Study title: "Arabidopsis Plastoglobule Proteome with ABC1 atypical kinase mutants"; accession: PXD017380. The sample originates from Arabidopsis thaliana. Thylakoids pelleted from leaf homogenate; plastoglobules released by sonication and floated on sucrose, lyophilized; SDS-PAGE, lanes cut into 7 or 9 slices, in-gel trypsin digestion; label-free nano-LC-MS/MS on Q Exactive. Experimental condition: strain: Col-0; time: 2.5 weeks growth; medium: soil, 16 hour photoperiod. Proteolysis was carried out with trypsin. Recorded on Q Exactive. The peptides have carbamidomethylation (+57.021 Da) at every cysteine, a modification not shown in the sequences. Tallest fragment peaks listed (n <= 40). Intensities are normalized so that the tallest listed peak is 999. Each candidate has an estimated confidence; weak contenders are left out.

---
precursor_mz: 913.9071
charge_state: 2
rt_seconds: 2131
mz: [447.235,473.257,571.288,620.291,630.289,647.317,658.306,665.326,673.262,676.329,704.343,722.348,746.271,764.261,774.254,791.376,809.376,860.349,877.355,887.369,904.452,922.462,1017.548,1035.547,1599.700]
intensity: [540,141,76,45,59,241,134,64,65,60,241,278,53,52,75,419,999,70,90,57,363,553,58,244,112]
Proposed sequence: unknown